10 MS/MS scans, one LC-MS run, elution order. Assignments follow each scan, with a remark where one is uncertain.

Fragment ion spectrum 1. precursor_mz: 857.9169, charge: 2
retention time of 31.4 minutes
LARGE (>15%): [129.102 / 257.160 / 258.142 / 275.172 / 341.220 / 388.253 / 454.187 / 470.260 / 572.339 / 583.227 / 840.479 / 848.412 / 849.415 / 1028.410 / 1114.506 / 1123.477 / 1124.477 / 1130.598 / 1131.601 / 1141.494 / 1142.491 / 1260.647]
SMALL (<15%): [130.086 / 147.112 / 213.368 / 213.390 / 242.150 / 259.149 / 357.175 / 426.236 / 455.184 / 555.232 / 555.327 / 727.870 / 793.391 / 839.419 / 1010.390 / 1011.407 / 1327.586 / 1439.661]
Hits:
1) GAMGHETENTLPSIQK selected as M+2, probability 85%
What each peak is:
  147.112 y1
  275.172 y2
  388.253 y3
  572.339 y5
  1130.598 y10
  454.187 b5
  583.227 b6
  1028.410 b10
  1141.494 b11
  129.102 y1-H2O
  130.086 y1-NH3
  257.160 y2-H2O
  258.142 y2-NH3
  455.184 b9-H2O++
  1010.390 b10-H2O
  1123.477 b11-H2O
  1124.477 b11-NH3
  555.232 a6
  848.412 precursor-NH3++
  242.150 internal IQ
  426.236 internal NTLP
  1131.601 y10 M+1
  1142.491 b11 M+1

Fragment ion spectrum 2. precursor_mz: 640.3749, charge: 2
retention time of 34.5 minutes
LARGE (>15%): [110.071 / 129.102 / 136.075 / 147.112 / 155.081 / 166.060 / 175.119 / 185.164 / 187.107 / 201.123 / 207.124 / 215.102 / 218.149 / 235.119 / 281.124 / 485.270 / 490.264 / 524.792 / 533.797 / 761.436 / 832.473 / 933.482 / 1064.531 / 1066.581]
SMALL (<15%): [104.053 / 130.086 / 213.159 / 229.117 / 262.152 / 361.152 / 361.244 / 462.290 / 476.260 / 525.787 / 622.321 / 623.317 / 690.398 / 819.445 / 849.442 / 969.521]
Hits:
1) LVPHATLSIEAK selected as M+1, probability 99%
What each peak is:
  147.112 y1
  218.149 y2
  761.436 y7
  832.473 y8
  485.270 y9++
  1066.581 y10
  533.797 y10++
  213.159 b2
  129.102 y1-H2O
  130.086 y1-NH3
  201.123 y2-NH3
  476.260 y9-H2O++
  524.792 y10-H2O++
  185.164 a2
  207.124 internal PH-CO
  235.119 internal PH
  110.071 imm. H

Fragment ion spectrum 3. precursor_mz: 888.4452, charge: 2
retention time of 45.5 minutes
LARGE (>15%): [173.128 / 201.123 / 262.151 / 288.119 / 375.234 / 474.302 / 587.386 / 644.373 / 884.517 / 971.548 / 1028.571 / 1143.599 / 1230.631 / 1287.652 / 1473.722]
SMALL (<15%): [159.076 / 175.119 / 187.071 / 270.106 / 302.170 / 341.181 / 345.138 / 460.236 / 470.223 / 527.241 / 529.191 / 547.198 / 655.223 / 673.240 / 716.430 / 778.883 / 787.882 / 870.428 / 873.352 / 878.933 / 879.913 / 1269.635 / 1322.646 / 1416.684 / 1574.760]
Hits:
1) TVTGEGSDGSPAEIVISR selected as M+1, probability 99%
What each peak is:
  175.119 y1
  262.151 y2
  375.234 y3
  474.302 y4
  587.386 y5
  716.430 y6
  884.517 y8
  971.548 y9
  1028.571 y10
  1143.599 y11
  1230.631 y12
  1287.652 y13
  1416.684 y14
  1473.722 y15
  1574.760 y16
  787.882 y16++
  201.123 b2
  302.170 b3
  1269.635 y13-H2O
  778.883 y16-H2O++
  341.181 b4-H2O
  470.223 b5-H2O
  527.241 b6-H2O
  873.352 b10-H2O
  173.128 a2
  878.933 precursor-H2O++
  159.076 internal TG
  187.071 internal GE
  270.106 internal TGE-H2O
  288.119 internal TGE
  345.138 internal TGEG

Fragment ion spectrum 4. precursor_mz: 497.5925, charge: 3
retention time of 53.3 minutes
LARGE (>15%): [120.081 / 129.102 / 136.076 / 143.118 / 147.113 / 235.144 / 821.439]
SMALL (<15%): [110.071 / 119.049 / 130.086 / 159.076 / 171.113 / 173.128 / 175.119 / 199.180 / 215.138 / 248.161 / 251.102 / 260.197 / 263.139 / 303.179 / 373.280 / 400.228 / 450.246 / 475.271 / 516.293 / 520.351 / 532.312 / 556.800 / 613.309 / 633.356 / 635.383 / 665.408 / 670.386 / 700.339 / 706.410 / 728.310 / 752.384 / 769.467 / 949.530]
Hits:
1) YVDYKDADFLLK selected as M+1, probability 99%
What each peak is:
  147.113 y1
  260.197 y2
  373.280 y3
  520.351 y4
  635.383 y5
  706.410 y6
  821.439 y7
  949.530 y8
  475.271 y8++
  556.800 y9++
  263.139 b2
  129.102 y1-H2O
  130.086 y1-NH3
  235.144 a2
  120.081 imm. F
  136.076 imm. Y

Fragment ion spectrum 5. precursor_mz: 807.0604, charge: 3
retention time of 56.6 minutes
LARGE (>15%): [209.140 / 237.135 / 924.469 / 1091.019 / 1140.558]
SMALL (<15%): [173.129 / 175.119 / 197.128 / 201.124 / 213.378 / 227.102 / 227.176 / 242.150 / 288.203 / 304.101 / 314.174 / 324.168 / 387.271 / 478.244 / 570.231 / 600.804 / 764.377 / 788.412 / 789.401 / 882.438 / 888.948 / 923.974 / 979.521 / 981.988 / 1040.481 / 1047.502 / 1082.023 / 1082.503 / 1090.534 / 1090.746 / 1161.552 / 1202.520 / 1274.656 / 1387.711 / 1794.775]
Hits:
1) HVSMDAPLREGEDSN[Deamidated]LYDVLR selected as M+2, probability 85%
What each peak is:
  175.119 y1
  288.203 y2
  387.271 y3
  888.948 y15++
  924.469 y16++
  981.988 y17++
  1047.502 y18++
  1091.019 y19++
  1140.558 y20++
  237.135 b2
  324.168 b3
  570.231 b5
  1082.023 y19-H2O++
  1082.503 y19-NH3++
  209.140 a2

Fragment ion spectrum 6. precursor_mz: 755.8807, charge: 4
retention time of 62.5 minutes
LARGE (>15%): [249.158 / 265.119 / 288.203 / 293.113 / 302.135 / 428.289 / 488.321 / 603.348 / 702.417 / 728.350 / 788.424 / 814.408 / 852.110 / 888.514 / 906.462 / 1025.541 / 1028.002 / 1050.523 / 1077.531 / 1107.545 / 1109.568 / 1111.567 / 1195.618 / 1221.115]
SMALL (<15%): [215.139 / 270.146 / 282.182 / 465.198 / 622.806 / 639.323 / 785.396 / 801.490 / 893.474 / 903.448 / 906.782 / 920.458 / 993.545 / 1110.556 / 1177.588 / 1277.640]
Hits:
1) TAEYLSSLVSENRIPNHGFDSINADLR selected as M+2, probability 99%
What each peak is:
  288.203 y2
  788.424 y7
  903.448 y8
  1050.523 y9
  1107.545 y10
  622.806 y11++
  728.350 y13++
  1028.002 y18++
  1077.531 y19++
  1177.588 y21++
  785.396 y21+++
  1221.115 y22++
  814.408 y22+++
  1277.640 y23++
  852.110 y23+++
  906.462 y24+++
  302.135 b3
  465.198 b4
  265.119 internal EY-CO
  293.113 internal EY

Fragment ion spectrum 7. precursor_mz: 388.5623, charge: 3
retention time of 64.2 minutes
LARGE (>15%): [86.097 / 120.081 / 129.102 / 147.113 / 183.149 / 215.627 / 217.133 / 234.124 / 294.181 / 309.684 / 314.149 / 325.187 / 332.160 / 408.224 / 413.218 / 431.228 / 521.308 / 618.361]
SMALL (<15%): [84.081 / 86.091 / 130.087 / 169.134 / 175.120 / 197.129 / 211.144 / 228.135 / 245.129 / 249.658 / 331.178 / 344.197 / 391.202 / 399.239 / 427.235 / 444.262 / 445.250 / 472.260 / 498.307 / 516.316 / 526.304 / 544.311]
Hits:
1) VPFSIPINFK selected as M+2, probability 99%
What each peak is:
  147.113 y1
  294.181 y2
  408.224 y3
  521.308 y4
  618.361 y5
  309.684 y5++
  197.129 b2
  344.197 b3
  431.228 b4
  544.311 b5
  129.102 y1-H2O
  130.087 y1-NH3
  391.202 y3-NH3
  413.218 b4-H2O
  526.304 b5-H2O
  169.134 a2
  516.316 a5
  183.149 internal IP-CO
  211.144 internal IP
  217.133 internal PF-CO
  228.135 internal IN
  245.129 internal PF
  314.149 internal PFS-H2O
  325.187 internal PIN
  332.160 internal PFS
  84.081 imm. K-NH3
  86.097 imm. L/I
  120.081 imm. F

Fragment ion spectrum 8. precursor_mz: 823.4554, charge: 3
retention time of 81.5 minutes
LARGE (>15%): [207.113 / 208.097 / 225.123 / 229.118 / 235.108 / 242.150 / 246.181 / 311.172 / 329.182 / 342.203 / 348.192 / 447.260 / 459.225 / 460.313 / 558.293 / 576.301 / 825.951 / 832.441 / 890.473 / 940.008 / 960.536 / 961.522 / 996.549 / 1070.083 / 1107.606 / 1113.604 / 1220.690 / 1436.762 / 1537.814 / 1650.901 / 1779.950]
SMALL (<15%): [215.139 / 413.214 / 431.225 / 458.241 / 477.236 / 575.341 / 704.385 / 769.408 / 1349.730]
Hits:
1) LQSFLVEITSEIFKQEDTLVK selected as M+1, probability 99%
What each peak is:
  246.181 y2
  460.313 y4
  575.341 y5
  704.385 y6
  832.441 y7
  960.536 y8
  1107.606 y9
  1220.690 y10
  1349.730 y11
  1436.762 y12
  1537.814 y13
  769.408 y13++
  1650.901 y14
  825.951 y14++
  1779.950 y15
  890.473 y15++
  940.008 y16++
  996.549 y17++
  1070.083 y18++
  1113.604 y19++
  242.150 b2
  329.182 b3
  225.123 b2-NH3
  311.172 b3-H2O
  458.241 b4-H2O
  459.225 b4-NH3
  207.113 internal SF-CO
  215.139 internal IT
  229.118 internal VE
  235.108 internal SF
  342.203 internal LVE
  348.192 internal SFL
  447.260 internal SFLV
  477.236 internal SEIF

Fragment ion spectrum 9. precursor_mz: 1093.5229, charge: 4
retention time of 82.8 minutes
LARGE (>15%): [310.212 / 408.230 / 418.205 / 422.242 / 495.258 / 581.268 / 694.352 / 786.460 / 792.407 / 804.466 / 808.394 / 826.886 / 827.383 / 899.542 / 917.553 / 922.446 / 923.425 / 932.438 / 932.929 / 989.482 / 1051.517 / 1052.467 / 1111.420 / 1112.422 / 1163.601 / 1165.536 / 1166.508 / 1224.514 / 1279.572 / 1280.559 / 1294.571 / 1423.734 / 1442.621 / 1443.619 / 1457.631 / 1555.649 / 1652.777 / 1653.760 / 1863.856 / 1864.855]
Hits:
1) FFLSPLNLPYNADGSYN[Deamidated]LFGGSLPNPLYLM[Oxidation]DNNIYENR selected as M+1, probability 15%
2) FFLSPLNLPYN[Deamidated]ADGSYNLFGGSLPNPLYLM[Oxidation]DNNIYENR selected as M+1, probability 15%
3) FFLSPLN[Deamidated]LPYNADGSYNLFGGSLPNPLYLM[Oxidation]DNNIYENR selected as M+1, probability 10%
4) FFLSPLNLPYNADGSYNLFGGSLPNPLYLM[Oxidation]DNNIYENR selected as M+2, probability 5%
What each peak is (top candidate):
  418.205 y3
  581.268 y4
  694.352 y5
  808.394 y6
  922.446 y7
  408.230 b3
  495.258 b4
  1279.572 y10-H2O
  1280.559 y10-NH3
  1443.619 y11-NH3
  1652.777 y13-H2O
  1653.760 y13-NH3
  826.886 y13-H2O++
  827.383 y13-NH3++
  1863.856 y15-H2O
  1864.855 y15-NH3
  932.438 y15-H2O++
  932.929 y15-NH3++
  989.482 y16-NH3++
  422.242 internal LPNP

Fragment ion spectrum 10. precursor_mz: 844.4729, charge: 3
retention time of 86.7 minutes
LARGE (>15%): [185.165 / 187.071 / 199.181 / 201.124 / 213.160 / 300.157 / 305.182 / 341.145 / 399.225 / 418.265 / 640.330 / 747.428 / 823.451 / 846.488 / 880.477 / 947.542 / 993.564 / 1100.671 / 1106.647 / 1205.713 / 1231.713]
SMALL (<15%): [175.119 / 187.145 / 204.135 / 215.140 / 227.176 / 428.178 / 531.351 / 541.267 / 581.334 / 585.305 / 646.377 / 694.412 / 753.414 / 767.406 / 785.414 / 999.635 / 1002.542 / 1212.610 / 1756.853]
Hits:
1) GELVWTVSPQDLVIIGEYLLTGK selected as M+1, probability 90%
What each peak is:
  204.135 y2
  305.182 y3
  418.265 y4
  531.351 y5
  694.412 y6
  823.451 y7
  880.477 y8
  993.564 y9
  1106.647 y10
  1205.713 y11
  187.071 b2
  300.157 b3
  399.225 b4
  585.305 b5
  785.414 b7
  201.124 y4-NH3++
  767.406 b7-H2O
  185.165 internal LV-CO
  187.145 internal LT-CO
  199.181 internal II-CO
  213.160 internal LV
  215.140 internal LT
  227.176 internal II
  341.145 internal PQD
  428.178 internal SPQD

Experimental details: The biological source of the sample is Maribacter sp. MAR_2009_72. Recorded for this sample: strain: MAR_2009_72 (DSM 29384); material: cells; medium: HaHa_100V with 0.3 g/L casamino acids; treatment: galactose; dose: 2 g/L; time: harvest at OD600 0.25. Cleaved with trypsin. Spectra were recorded on Q Exactive HF using HCD fragmentation.